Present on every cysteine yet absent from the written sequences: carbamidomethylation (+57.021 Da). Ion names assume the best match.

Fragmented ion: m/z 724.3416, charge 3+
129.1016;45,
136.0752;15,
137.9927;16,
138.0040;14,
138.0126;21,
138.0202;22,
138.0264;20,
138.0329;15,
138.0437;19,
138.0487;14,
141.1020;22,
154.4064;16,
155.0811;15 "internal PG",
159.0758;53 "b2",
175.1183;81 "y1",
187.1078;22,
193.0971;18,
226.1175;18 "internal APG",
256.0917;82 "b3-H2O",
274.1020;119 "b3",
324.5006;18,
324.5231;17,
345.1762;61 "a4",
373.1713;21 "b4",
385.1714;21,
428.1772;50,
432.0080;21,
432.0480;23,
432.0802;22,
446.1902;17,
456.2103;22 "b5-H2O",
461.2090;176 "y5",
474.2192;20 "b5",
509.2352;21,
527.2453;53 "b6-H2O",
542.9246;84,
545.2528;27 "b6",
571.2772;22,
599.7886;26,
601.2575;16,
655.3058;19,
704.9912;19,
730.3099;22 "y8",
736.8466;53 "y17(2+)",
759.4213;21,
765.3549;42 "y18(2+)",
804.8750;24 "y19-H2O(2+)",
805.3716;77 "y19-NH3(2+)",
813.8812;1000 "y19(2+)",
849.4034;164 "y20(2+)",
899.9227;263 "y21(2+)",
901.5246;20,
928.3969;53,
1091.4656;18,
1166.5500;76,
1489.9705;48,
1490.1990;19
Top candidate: ASDVTAPGGGALSGGSRPGDGGGDR
Conf.: 0.90
Modified residues: none | Elemental formula: C85H139N31O36 | Calculated monoisotopic mass: 2169.9999 Da | Bonds covered: 10 of 24 | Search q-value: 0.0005 | Observed mass: 2170.003 Da | Residues whose order the peaks leave open: A1-S2, G9-R17, P18-D20, G21-D24

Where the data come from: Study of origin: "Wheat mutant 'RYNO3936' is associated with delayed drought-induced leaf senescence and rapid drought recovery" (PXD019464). Taxonomy: Triticum aestivum. Sample conditions: material: leaf. Protease used: trypsin. Note that the instrument was Orbitrap Fusion.